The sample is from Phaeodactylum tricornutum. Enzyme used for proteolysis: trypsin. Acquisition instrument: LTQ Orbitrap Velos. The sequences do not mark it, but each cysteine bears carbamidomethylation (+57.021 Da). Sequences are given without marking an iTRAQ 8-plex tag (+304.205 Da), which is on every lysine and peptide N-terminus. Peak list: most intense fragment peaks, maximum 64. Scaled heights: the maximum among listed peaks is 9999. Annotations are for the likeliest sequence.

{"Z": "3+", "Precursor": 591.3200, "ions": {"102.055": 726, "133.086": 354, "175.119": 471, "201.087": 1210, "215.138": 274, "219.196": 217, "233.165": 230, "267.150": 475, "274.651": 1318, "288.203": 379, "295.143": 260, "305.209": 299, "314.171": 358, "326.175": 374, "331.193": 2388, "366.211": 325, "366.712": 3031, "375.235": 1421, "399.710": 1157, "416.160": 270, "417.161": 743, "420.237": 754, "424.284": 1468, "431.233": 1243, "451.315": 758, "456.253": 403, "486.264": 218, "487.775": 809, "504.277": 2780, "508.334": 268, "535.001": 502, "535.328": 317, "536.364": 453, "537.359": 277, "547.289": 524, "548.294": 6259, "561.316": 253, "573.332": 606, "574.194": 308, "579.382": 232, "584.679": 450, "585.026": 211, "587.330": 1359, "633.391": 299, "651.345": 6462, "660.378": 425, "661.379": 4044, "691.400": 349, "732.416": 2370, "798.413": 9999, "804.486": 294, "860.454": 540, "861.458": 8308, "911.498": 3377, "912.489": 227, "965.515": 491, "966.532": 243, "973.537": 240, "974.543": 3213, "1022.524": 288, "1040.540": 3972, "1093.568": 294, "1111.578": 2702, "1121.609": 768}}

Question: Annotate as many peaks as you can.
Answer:
ion	m/z
y1	175.119
y2	288.203
y3	375.235
y4	504.277
y5	651.345
y5++	326.175
y6	798.413
y6++	399.710
y7	911.498
y7++	456.253
y8	1040.540
y9	1111.578
b1	420.237
b2	548.294
b3	661.379
b4	732.416
b5	861.458
b6	974.543
b7	1121.609
y4-H2O	486.264
y8-H2O	1022.524
y9-H2O	1093.568
y9-H2O++	547.289
a3	633.391
int AE	201.087
int FF-CO	267.150
int FF	295.143
int IAE	314.171
E immonium	102.055

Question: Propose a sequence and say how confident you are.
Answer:
- DQIAEIFFESIR | confident, 99%

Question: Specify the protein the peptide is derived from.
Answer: Actin (PTTT1_LOCUS43983, A0A8J9T465), residues 31 to 42.